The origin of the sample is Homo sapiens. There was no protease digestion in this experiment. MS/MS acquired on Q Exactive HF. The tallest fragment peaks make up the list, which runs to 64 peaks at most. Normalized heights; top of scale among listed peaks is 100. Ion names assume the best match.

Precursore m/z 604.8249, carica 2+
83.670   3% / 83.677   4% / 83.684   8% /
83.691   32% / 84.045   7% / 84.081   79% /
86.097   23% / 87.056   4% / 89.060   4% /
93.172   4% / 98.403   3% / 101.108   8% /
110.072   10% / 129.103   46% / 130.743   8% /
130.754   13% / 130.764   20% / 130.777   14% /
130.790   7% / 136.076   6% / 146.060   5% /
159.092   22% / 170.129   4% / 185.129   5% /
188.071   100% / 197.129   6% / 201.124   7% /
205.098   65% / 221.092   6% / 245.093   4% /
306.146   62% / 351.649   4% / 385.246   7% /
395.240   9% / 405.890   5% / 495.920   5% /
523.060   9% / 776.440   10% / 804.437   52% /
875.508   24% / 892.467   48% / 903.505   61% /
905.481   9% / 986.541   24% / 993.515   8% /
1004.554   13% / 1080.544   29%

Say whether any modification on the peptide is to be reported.
No modification to report.

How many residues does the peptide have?
9 residues long.

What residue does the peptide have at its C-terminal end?
W, tryptophan.

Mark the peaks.
84.045 is imm E-H2O, 84.081 is imm K-NH3, 101.108 is a1, 136.076 is imm Y, 159.092 is imm W, 205.098 is y1, 306.146 is y2, 776.440 is a6, 804.437 is b6, 875.508 is a7, 903.505 is b7, 986.541 is b8-H2O, 1004.554 is b8, 1080.544 is y8

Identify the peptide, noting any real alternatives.
KVRQYEVTW
Conf.: 99%

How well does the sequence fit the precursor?
Theory gives m/z 604.8248; the error is then +0.2 ppm.

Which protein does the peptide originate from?
FERM domain-containing protein 6 (FRMD6, Q96NE9), residues 90 to 98.